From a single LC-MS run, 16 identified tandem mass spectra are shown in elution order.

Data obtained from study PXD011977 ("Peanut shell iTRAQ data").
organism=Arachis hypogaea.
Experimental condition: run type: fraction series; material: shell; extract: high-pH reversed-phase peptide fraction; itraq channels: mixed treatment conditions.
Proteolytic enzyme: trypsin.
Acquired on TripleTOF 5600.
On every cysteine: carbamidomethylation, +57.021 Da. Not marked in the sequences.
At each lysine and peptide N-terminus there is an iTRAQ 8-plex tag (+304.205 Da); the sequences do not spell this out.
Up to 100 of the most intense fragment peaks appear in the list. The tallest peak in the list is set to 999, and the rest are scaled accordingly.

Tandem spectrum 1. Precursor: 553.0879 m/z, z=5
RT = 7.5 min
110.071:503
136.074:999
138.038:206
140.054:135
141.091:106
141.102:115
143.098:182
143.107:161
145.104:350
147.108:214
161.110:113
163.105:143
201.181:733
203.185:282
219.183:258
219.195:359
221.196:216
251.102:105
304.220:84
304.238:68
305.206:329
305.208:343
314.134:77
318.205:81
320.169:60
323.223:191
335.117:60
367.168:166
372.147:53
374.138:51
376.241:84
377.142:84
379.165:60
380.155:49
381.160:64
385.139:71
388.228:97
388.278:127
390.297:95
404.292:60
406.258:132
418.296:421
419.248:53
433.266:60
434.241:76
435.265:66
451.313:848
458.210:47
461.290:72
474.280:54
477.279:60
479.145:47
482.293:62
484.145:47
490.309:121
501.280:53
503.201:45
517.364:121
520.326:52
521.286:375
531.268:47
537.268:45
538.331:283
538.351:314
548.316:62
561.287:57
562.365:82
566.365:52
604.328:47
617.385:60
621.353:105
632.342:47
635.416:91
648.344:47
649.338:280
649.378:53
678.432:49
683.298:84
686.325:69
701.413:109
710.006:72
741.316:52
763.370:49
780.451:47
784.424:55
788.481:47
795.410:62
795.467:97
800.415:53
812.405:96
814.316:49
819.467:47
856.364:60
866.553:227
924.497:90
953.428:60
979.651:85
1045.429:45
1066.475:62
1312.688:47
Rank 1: IVYDEHNHERYPPGDPSK (prob. 90%)
Intensity explained: 27%
Neutral mass: 2760.403 Da
Fragment annotation: imm Y 136.074, y1 451.313, imm H 110.071, b1 418.296, y2 538.351, b2 517.364, b4 795.467, a1 390.297, b5 924.497, y3^2 318.205, y3-18 617.385, y7^2 501.280

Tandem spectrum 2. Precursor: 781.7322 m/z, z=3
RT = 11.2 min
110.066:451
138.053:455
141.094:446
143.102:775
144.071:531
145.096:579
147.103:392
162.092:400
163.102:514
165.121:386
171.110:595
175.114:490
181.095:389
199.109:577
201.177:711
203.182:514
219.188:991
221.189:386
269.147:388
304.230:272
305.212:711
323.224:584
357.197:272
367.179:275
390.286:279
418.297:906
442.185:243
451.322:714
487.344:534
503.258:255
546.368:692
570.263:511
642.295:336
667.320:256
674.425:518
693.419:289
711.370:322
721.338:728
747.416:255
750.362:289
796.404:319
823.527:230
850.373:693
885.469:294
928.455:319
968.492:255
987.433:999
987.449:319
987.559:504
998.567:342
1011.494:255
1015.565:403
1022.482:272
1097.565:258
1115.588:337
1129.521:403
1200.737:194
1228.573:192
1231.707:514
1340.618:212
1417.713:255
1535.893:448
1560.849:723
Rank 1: IQQGQQQIQHEGGEAMTR (prob. 90%)
Intensity explained: 20%
Neutral mass: 2342.175 Da
Fragment annotation: y9 987.433, b1 418.297, y7 721.338, tag ion 305.212, y8 850.373, b3 674.425, b6 987.559, b10^2 747.416, y11 1228.573

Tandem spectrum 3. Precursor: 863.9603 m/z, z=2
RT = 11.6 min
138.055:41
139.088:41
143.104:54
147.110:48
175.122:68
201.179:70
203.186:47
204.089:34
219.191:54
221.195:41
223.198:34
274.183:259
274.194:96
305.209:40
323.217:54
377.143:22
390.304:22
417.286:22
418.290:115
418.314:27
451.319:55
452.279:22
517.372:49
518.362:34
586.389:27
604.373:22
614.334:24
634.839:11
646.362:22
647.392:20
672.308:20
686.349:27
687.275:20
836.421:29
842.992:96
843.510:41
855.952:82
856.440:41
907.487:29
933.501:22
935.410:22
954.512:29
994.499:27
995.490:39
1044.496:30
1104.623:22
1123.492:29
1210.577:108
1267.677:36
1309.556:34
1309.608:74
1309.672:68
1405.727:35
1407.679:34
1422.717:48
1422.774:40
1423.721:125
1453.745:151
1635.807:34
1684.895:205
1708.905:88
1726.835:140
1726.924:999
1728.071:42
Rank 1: LVSESSSSSAVDVR (prob. 99%)
Intensity explained: 45%
Neutral mass: 1725.906 Da
Fragment annotation: prec 1726.924, y2 274.183, b12 1453.745, b1 418.290, y12 1210.577, y13 1309.608, y1 175.122, b2 517.372, b6 907.487, b3-18 586.389, y10 994.499, a1 390.304, y6 646.362

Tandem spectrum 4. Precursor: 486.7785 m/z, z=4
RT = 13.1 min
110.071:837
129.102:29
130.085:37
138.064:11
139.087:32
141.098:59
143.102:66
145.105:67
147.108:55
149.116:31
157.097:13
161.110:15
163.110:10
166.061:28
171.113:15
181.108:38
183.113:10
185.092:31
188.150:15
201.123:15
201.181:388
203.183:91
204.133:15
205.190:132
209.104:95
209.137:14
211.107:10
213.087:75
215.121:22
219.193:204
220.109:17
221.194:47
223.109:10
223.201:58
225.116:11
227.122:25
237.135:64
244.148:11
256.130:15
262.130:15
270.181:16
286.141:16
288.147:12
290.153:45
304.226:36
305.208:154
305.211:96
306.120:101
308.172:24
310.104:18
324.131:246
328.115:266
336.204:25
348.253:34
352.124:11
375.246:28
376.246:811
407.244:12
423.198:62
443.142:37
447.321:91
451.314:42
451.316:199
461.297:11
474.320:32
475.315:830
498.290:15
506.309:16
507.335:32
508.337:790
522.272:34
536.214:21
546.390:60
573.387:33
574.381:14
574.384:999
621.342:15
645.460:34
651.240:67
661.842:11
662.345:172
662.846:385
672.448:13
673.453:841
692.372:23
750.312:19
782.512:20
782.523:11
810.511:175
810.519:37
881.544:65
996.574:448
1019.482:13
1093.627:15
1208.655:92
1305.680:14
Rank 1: AVVVHADPDDLGK (prob. 99%)
Intensity explained: 73%
Neutral mass: 1943.085 Da
Fragment annotation: b3 574.384, b4 673.453, imm H 110.071, b2 475.315, b1 376.246, y2 508.337, b7 996.574, internal-DPD 328.115, internal-HAD 324.131, y1 451.316, b5 810.511, b10^2 662.345, tag ion 305.211, internal-HA 209.104, b9 1208.655, a2 447.321, internal-DP 213.087, b6 881.544, internal-VH 237.135, internal-VHAD 423.198, a3 546.390, internal-HA-28 181.108, internal-DPDD 443.142, a1 348.253, a4 645.460, internal-DP-28 185.092, internal-VVH 336.204, internal-VHA 308.172, a5 782.512, internal-DLG 286.141, b8 1093.627, internal-LG 171.113, b10-18 1305.680, internal-VH-28 209.137

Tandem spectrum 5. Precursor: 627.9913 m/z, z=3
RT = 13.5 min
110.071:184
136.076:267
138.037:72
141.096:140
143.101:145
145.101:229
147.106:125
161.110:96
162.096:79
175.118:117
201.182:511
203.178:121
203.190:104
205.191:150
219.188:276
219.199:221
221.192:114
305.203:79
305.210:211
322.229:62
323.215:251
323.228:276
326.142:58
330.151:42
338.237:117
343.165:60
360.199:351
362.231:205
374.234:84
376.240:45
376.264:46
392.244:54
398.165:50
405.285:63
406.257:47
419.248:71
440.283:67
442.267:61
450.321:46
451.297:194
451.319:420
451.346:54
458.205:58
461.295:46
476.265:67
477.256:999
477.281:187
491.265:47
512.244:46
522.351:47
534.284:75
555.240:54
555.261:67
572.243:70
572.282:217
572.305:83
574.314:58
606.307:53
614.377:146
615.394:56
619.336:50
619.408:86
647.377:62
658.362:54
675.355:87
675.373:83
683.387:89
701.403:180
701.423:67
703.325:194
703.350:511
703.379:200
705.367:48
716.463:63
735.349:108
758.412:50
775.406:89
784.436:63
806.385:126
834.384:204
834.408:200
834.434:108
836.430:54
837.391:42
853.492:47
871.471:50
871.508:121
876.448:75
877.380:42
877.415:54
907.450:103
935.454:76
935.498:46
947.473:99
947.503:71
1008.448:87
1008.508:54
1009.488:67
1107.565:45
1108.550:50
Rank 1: GDPEMISM[+15.9949]SYK (prob. 98%)
Intensity explained: 27%
Neutral mass: 1880.952 Da
Fragment annotation: b2 477.256, b4 703.350, y1 451.319, imm Y 136.076, tag ion 305.210, b1 362.231, b5 834.408, y2 614.377, b6 947.473, a4 675.355, y3 701.423, b3 574.314, y5 935.498

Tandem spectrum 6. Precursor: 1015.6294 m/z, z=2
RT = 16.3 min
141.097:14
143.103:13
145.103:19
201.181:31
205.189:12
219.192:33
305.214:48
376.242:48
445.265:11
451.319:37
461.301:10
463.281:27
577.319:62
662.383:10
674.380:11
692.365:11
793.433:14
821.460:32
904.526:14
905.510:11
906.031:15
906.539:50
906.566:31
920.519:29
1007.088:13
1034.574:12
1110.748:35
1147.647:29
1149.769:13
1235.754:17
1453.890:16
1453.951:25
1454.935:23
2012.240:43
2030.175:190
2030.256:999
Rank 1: ASNPFVNLKK (prob. 99%)
Intensity explained: 68%
Neutral mass: 2029.244 Da
Fragment annotation: prec 2030.256, b3 577.319, tag ion 305.214, y1 451.319, y4 1110.748, b5 821.460, b6 920.519, b8 1147.647, b2 463.281, y7 1453.951, b7 1034.574, b4 674.380, b2-18 445.265

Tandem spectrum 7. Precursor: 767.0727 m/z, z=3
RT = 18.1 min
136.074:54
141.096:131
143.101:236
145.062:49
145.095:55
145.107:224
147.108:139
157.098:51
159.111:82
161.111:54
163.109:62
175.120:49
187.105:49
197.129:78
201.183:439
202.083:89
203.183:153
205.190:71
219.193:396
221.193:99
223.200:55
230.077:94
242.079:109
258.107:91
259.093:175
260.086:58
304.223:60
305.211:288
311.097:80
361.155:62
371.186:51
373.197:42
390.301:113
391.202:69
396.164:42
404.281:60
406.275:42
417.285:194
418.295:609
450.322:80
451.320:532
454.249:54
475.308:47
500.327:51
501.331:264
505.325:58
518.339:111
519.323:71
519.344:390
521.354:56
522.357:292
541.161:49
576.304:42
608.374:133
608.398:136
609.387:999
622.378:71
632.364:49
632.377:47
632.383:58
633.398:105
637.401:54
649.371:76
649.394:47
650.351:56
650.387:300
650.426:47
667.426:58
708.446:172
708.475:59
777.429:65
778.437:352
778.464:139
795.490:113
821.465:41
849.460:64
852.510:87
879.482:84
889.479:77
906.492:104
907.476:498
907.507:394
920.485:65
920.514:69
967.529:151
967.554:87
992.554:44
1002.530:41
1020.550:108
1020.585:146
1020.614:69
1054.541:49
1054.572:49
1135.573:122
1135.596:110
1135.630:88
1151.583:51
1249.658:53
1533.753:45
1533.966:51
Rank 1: TVQSEAIDPSSQDWK (prob. 90%)
Intensity explained: 12%
Neutral mass: 2298.196 Da
Fragment annotation: y1 451.320, tag ion 305.211, y5 967.529, b3 633.398, b6 920.485, b5 849.460, b2 505.325, y2 637.401, y7 1151.583, y6 1054.541, y7^2 576.304, a5 821.465
Probable second peptide in the scan: LTMQEIDNSNGSVSAK (3+), giving b2 519.344, y2 522.357, y3 609.387, b3 650.387, y5 795.490, y6 852.510, b7 1135.596

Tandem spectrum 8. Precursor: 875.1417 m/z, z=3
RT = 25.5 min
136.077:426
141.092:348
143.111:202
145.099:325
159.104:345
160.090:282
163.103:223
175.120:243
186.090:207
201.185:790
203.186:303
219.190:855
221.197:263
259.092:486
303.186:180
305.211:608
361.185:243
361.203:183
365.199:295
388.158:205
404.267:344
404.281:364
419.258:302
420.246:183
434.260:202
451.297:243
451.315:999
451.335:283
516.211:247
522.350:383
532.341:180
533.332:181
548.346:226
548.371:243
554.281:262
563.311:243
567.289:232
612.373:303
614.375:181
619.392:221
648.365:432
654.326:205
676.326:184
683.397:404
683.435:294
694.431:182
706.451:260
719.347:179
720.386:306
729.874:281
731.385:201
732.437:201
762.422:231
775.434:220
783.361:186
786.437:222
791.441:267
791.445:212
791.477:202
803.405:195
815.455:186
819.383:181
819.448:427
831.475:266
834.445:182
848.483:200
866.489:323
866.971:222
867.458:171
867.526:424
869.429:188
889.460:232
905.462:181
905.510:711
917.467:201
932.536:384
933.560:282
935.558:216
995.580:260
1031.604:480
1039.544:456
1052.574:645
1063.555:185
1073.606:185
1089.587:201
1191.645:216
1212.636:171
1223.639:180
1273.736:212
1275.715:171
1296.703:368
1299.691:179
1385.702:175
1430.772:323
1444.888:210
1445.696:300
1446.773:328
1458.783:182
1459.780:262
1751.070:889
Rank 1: VHAAPGGGSSLGYLFGGPGDAK (prob. 99%)
Intensity explained: 22%
Neutral mass: 2622.403 Da
Fragment annotation: y1 451.315, y7 905.510, y8 1052.574, b12^2 648.365, imm Y 136.077, y2 522.350, b1 404.281, a13 1430.772, b3 612.373, b6^2 419.258, b13^2 729.874, b13 13C 1459.780, b10^2 563.311, b14^2 786.437, y5 791.445, y6 848.483, b13 1458.783

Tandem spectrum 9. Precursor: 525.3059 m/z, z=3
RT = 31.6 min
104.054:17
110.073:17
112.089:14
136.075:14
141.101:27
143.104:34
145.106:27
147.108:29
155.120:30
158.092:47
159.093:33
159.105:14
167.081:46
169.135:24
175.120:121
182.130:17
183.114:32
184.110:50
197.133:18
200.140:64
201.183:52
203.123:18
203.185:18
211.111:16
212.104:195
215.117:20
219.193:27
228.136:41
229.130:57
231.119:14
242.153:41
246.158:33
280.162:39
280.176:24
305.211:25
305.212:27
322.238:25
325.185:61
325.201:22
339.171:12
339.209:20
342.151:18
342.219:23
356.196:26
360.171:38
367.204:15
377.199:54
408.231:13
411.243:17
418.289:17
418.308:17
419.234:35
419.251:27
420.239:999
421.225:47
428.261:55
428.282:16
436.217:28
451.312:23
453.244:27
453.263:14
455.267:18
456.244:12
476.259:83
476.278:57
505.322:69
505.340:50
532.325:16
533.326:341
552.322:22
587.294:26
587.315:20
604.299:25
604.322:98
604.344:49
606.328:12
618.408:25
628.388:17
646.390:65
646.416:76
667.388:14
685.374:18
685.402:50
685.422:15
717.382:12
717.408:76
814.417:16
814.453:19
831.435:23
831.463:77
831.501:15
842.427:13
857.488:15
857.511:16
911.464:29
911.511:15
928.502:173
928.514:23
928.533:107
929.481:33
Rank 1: DIIPNIQVMAR (prob. 99%)
Intensity explained: 62%
Neutral mass: 1572.896 Da
Fragment annotation: b1 420.239, b2 533.326, internal-PN 212.104, y8 928.502, y1 175.120, y5 604.322, y4 476.259, y7 831.463, b3 646.416, y6 717.408, a2 505.322, internal-NI-28 200.140, y2-17 229.130, y3 377.199, internal-PN-28 184.110, y1-17 158.092, internal-IQ 242.153, internal-NI 228.136, y3-17 360.171, y2 246.158, y8-17 911.464, tag ion 305.212, internal-NIQ 356.196, y5-17 587.294, a3 618.408, internal-NIQV 455.267, internal-VM-28 203.123, b3-18 628.388, imm M 104.054, b5 857.511, y7-17 814.417, internal-VM 231.119, y8-17^2 456.244

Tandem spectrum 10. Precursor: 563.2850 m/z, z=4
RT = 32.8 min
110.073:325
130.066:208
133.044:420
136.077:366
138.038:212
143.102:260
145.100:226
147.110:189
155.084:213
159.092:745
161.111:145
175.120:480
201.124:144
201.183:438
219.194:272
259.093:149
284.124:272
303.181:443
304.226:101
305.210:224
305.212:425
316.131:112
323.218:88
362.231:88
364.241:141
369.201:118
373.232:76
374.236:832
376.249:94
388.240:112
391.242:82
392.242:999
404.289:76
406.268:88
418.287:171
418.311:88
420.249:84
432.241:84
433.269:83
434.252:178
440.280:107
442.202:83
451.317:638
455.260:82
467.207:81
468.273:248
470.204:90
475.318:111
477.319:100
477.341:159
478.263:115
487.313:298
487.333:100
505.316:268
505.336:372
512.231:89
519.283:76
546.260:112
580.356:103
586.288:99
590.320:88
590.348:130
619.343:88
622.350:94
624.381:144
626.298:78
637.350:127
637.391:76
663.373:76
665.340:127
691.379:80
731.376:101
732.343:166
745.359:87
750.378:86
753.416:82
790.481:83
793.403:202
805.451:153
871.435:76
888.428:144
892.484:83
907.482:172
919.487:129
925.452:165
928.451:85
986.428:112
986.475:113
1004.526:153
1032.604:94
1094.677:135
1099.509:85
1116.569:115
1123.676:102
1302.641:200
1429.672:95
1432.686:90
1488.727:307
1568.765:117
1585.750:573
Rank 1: SLCPGEWIDRWNEQR (prob. 99%)
Intensity explained: 35%
Neutral mass: 2249.111 Da
Fragment annotation: b1 392.242, imm W 159.092, y12 1585.750, y1 175.120, y2 303.181, tag ion 305.212, imm C(cam) 133.044, b2 505.336, y11 1488.727, b2-18 487.313, internal-PGE 284.124, y9 1302.641, y5 732.343, a2 477.341, y6 888.428, y8 1116.569, y4 546.260, y7-17 986.428, internal-PGEW 470.204, y8-17 1099.509

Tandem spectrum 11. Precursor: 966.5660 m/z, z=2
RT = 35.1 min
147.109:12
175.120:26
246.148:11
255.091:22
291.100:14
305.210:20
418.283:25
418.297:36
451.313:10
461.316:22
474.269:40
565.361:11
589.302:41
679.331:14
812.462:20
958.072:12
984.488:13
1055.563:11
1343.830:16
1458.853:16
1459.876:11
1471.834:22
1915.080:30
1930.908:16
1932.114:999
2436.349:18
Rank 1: RPILIFIADDAVER (prob. 90%)
Intensity explained: 12%
Neutral mass: 1931.117 Da
Fragment annotation: y5 589.302, y4 474.269, y1 175.120, y13 1471.834, b1 461.316, b10 1458.853, b9 1343.830

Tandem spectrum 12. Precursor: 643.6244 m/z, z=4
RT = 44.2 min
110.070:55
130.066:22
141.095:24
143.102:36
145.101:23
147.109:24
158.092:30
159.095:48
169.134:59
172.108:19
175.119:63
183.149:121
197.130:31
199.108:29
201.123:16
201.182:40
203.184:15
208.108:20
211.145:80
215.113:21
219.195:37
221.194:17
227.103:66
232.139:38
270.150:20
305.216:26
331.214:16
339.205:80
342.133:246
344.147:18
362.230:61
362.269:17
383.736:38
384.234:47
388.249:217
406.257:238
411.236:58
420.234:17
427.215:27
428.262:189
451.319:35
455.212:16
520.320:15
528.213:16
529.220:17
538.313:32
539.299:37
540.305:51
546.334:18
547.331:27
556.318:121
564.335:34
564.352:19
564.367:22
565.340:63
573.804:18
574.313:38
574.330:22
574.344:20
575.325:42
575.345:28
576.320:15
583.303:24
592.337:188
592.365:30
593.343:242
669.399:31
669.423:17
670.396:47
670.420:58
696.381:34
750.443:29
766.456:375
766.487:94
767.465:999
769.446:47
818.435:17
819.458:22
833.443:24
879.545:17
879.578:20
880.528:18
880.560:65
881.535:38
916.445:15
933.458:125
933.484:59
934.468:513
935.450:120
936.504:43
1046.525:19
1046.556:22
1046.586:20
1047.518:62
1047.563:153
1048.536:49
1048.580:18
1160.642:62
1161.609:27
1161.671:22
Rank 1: DYIHVVDLADGHIAALLK (prob. 90%)
Intensity explained: 3%
Neutral mass: 2570.468 Da
Fragment annotation: imm H 110.070, y1 451.319, b3 696.381, y13^3 547.331, b4 833.443, b2 583.303, b7^2 573.804, b1 420.234
Probable second peptide in the scan: TWPEDILPLQPVGR (3+), giving y1 175.119, y2 232.139, y4 428.262, y5 556.318, b2 592.337, y6 669.399, y7 766.456, b4 818.435, b5 933.458

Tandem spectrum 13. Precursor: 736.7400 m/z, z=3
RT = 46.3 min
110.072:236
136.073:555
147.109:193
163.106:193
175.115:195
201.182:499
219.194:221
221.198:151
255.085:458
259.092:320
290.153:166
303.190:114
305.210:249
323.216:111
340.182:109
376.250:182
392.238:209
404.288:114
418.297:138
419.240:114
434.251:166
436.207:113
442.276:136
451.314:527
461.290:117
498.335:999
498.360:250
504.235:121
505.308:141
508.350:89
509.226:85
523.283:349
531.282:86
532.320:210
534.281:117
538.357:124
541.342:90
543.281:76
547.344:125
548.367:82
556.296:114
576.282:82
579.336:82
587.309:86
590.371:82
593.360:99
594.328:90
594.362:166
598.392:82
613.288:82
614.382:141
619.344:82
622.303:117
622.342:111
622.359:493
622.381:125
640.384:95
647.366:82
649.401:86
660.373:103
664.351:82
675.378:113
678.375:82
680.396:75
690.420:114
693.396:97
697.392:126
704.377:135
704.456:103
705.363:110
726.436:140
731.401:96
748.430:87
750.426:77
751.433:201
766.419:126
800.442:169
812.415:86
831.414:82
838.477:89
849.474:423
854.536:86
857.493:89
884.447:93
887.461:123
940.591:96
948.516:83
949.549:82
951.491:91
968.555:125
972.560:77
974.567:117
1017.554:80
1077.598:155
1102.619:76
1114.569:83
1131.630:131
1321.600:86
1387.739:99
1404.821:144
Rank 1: SMVINVEYNQLDPLLR (prob. 90%)
Intensity explained: 26%
Neutral mass: 2207.198 Da
Fragment annotation: y4 498.335, imm Y 136.073, b3 622.359, b5 849.474, b2 523.283, tag ion 305.210, b1 392.238, a3 594.362, b7 1077.598, y9 1131.630, y8 968.555, y7-17^2 419.240, y9-17 1114.569

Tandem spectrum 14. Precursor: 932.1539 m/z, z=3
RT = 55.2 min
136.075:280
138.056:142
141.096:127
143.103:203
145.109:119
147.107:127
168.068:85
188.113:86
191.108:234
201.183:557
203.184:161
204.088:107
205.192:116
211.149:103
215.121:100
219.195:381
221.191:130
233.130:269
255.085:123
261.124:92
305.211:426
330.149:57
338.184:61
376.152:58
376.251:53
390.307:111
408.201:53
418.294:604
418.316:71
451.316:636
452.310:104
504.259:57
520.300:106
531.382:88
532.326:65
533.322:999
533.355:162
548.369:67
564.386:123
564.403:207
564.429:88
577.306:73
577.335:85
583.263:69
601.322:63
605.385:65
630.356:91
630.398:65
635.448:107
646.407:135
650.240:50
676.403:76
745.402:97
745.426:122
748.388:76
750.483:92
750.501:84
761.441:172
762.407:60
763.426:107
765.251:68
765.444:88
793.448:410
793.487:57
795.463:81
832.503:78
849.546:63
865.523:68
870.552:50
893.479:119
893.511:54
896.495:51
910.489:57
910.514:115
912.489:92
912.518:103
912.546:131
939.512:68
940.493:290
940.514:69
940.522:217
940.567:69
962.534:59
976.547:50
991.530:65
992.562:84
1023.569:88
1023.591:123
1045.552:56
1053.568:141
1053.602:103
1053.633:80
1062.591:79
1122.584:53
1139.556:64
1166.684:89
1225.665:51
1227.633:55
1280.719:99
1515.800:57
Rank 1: IDPYFILNPYCNDDWLK (prob. 99%)
Intensity explained: 35%
Neutral mass: 2793.440 Da
Fragment annotation: b2 533.322, y1 451.316, b1 418.294, tag ion 305.211, b4 793.448, imm Y 136.075, y2 564.403, a1 390.307, b6 1053.602, a5 912.518, b8 1280.719, y3 750.483, b7 1166.684, a4 765.444, b5 940.514, internal-PYCNDD 765.251, y4 865.523, y5-18 962.534, internal-DPY 376.152

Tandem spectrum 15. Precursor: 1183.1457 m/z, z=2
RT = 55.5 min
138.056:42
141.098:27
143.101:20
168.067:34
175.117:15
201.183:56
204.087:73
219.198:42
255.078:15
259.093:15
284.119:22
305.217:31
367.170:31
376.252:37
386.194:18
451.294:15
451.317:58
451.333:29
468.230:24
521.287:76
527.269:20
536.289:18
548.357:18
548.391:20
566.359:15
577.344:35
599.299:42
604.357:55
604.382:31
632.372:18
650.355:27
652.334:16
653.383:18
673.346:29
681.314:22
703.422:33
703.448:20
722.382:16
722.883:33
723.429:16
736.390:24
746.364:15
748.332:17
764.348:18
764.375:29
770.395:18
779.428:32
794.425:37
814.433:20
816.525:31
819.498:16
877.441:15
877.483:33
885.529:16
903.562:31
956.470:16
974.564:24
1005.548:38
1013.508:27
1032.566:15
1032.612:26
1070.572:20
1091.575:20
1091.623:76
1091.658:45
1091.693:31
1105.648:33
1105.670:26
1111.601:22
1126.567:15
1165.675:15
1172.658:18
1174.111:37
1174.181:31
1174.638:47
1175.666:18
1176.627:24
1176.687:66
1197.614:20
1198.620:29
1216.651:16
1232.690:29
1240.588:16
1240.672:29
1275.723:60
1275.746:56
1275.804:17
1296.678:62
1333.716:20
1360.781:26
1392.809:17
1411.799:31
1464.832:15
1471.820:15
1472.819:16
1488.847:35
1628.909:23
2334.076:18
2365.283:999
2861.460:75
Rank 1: TDENIQQTVNVIEFLAAR (prob. 90%)
Intensity explained: 11%
Neutral mass: 2364.277 Da
Fragment annotation: b2 521.287, prec-17^2 1174.638, prec-18^2 1174.111, y5 577.344, y13 1488.847, b4 764.375, y11 1232.690, y12 1360.781, y13-17^2 736.390, b9 1333.716, y9 1032.566, y1 175.117, b4-18 746.364, b5 877.441

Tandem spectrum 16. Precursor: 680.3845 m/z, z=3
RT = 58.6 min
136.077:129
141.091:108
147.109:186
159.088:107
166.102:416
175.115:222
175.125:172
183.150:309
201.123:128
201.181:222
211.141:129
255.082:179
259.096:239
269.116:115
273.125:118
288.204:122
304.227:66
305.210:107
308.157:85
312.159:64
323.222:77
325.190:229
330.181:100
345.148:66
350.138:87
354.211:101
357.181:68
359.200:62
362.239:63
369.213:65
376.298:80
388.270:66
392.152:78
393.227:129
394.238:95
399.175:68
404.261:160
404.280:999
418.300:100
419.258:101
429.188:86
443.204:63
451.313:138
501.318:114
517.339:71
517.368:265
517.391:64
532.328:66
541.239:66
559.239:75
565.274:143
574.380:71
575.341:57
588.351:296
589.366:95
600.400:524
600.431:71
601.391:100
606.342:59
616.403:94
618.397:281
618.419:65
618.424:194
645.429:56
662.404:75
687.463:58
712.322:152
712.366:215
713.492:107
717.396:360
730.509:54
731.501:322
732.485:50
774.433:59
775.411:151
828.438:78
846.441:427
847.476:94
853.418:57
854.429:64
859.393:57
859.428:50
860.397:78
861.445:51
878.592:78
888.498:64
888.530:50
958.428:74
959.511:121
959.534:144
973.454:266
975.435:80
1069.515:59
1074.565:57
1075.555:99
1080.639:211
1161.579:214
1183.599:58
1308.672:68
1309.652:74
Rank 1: VITIFSDLEESNVLR (prob. 99%)
Intensity explained: 32%
Neutral mass: 2038.132 Da
Fragment annotation: b1 404.280, b3-18 600.400, y7 846.441, y6 717.396, b4 731.501, y5 588.351, b2 517.368, y10 1161.579, b7 1080.639, y2 288.204, y8 959.511, y4 501.318, b4-18 713.492, internal-FSD 350.138, b3 618.419, y6^2 359.200